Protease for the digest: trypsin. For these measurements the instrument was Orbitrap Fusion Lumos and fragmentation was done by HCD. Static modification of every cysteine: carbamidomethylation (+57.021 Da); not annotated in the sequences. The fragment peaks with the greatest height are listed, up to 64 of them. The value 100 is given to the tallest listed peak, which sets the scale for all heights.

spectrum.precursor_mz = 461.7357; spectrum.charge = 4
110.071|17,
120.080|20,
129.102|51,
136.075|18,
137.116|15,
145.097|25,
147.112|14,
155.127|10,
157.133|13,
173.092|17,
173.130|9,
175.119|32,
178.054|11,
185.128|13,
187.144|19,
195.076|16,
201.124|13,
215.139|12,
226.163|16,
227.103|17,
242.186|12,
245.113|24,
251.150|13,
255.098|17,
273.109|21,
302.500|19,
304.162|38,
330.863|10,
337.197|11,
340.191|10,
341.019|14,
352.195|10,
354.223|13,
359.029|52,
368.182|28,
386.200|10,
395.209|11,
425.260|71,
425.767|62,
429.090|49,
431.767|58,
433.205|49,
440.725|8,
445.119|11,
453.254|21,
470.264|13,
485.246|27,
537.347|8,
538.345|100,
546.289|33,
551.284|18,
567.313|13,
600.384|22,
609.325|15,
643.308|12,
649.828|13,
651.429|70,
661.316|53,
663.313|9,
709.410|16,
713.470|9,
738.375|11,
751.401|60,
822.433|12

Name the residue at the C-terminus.
Arginine, R.

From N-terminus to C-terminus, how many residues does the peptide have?
15 amino acid residues.

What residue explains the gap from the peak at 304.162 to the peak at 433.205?
The gap equals 129.043 and corresponds to glutamate (E), which has a residue mass of 129.043.

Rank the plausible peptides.
1. LKN[Deamidated]KHEAM[Oxidation]ITDLEER (85%)

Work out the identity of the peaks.
y1 +R (175.119) | y2 +E (304.162) | y3 +E (433.205) | y4 +L (546.289) | y5 +D (661.316) | b2 +LK (242.186) | b8²⁺ (485.246) | b10³⁺ +IT (395.209) | b11²⁺ +D (649.828) | y5-H2O (643.308) | b3-NH3 (340.191) | Imm-H (110.071)